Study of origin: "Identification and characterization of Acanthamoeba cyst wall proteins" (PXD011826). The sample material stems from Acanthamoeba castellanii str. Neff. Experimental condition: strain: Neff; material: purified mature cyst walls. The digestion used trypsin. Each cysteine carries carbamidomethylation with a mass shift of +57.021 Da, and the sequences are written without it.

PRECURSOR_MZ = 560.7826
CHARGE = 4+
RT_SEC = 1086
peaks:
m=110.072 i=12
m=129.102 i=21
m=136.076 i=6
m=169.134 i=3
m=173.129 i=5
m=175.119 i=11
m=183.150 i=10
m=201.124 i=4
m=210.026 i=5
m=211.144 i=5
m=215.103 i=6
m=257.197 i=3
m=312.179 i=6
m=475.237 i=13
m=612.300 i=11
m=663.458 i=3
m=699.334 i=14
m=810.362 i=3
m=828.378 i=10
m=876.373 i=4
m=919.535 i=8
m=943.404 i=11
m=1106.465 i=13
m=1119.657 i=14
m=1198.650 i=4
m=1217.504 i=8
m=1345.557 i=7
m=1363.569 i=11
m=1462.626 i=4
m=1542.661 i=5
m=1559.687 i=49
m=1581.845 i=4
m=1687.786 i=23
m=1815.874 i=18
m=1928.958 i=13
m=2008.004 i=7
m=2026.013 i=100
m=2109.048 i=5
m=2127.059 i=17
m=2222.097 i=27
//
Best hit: [+42.0106]-ATPLKKPVEQYDESHYHR [almost certain, 99%]
Chemical formula: C100H150N28O31
Error: -0.4 ppm
Bonds covered: 15 of 17
Protein match: Ribosomal protein S10p/S20e, putative (ACA1_034550, L8HBQ3)
Assignments:
110.072 → immonium H
136.076 → immonium Y
175.119 → y1
183.150 → internal PL-CO
211.144 → internal PL
215.103 → b2
257.197 → internal KK
312.179 → y2
475.237 → y3
612.300 → y4
663.458 → internal PLKKPV
699.334 → y5
810.362 → y6-H2O
828.378 → y6
943.404 → y7
1106.465 → y8
1217.504 → y9-NH3
1345.557 → y10-H2O
1363.569 → y10
1462.626 → y11
1542.661 → y12-NH3
1559.687 → y12
1687.786 → y13
1815.874 → y14
1928.958 → b16
2008.004 → y16-H2O
2026.013 → y16
2109.048 → y17-H2O
2127.059 → y17